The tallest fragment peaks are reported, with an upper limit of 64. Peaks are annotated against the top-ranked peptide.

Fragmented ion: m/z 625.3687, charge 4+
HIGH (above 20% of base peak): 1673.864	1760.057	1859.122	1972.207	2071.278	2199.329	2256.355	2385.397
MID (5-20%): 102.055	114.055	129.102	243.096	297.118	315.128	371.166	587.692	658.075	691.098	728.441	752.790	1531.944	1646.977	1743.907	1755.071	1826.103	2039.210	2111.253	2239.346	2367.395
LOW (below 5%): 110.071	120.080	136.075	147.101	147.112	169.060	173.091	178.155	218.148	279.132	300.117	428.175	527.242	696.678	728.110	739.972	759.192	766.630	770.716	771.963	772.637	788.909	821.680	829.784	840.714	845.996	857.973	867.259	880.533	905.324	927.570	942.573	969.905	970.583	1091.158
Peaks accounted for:
147.112 → y1
218.148 → y2
1531.944 → y15
1646.977 → y16
1760.057 → y17
880.533 → y17 2+
1859.122 → y18
1972.207 → y19
658.075 → y19 3+
2071.278 → y20
691.098 → y20 3+
2199.329 → y21
2256.355 → y22
752.790 → y22 3+
2385.397 → y23
114.055 → b1
243.096 → b2
300.117 → b3
428.175 → b4
527.242 → b5
129.102 → y1-H2O
1091.158 → y21-H2O 2+
2239.346 → y22-NH3
2367.395 → y23-H2O
297.118 → internal EGQ-H2O
315.128 → internal EGQ
102.055 → imm. E
110.071 → imm. H
Likeliest peptide: (+42.01)-AEGQVLVLDGRGHLLGRLAAIVAK
Estimated confidence: strong, 90%
Chemical formula: C111H192N34O31 | Mass error: -1.4 ppm | Intensity explained: 79% | Observed mass: 2497.446 Da | Residues whose order the peaks leave open: G10-V22

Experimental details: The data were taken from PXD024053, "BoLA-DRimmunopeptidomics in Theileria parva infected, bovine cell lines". organism=Bos taurus. Keep in mind that nobody digested this sample with a protease before measuring it.